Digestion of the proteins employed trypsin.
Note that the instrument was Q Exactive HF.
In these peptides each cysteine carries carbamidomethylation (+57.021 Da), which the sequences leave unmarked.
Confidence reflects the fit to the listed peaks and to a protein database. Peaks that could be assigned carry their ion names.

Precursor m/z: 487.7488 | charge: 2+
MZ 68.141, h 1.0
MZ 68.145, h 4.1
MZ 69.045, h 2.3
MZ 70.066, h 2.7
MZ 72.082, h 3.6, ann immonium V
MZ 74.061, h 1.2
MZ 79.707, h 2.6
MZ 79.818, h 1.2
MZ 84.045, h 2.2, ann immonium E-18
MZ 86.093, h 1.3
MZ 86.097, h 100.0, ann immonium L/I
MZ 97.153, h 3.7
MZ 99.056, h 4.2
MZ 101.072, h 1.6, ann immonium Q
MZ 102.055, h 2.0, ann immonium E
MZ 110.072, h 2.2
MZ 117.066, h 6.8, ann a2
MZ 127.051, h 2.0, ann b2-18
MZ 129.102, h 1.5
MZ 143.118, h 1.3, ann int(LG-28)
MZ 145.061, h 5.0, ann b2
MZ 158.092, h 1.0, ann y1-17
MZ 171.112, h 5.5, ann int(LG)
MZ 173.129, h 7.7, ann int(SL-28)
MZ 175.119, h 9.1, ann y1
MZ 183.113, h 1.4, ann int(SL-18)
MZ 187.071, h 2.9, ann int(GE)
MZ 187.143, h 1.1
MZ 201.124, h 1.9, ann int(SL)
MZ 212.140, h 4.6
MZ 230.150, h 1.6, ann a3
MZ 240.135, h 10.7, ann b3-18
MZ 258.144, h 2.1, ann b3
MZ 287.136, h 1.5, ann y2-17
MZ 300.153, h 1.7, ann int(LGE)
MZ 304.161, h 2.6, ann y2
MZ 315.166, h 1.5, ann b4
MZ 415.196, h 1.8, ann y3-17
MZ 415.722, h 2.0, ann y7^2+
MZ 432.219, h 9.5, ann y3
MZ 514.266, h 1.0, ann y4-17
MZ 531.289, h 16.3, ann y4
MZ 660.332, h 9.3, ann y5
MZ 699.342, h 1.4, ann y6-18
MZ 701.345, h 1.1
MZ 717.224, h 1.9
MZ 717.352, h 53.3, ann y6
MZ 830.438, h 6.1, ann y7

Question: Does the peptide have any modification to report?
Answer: No.

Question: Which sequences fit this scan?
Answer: GSLGEVQER 99%

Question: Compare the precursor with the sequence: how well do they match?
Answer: The calculated m/z equals 487.7487; accordingly, the error equals +0.2 ppm.

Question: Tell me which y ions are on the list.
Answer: y1, y2, y3, y4, y5, y6 and y7.

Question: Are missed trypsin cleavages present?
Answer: Count: 0.